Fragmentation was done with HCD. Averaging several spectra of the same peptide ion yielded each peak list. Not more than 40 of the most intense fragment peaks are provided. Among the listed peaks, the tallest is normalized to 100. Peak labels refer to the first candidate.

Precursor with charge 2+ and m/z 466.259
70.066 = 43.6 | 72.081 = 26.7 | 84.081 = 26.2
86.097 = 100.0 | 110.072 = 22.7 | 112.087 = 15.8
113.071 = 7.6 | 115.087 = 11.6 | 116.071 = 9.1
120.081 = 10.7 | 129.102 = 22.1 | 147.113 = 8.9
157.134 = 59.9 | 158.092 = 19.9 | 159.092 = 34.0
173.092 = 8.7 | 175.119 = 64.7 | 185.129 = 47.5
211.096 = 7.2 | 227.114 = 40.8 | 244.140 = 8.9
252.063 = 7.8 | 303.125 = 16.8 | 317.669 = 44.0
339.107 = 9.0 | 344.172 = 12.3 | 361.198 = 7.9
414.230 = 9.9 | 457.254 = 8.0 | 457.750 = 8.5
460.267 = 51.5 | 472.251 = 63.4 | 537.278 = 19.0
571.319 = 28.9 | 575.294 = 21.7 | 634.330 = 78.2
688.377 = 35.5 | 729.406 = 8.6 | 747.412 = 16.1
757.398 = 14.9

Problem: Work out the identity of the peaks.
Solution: [(72.081, "Imm-V"), (86.097, "Imm-L/I"), (112.087, "Imm-R-NH3"), (158.092, "y1-NH3"), (159.092, "Imm-W"), (175.119, "y1"), (227.114, "b2-NH3"), (244.140, "b2"), (344.172, "y2-NH3"), (361.198, "y2"), (414.230, "y6-NH3²⁺"), (457.254, "parent-H2O²⁺"), (457.750, "parent-NH3²⁺"), (460.267, "y3"), (472.251, "b4"), (571.319, "b5"), (575.294, "y4"), (688.377, "y5"), (729.406, "a6"), (757.398, "b6")]

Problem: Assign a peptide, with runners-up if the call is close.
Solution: SRLDVWR, probability 99%

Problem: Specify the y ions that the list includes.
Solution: y1, y2, y3, y4 and y5.

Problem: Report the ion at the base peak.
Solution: m/z 86.097 = Imm-L/I; the immonium ion of leucine or isoleucine.

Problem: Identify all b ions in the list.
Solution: b2, b4, b5 and b6.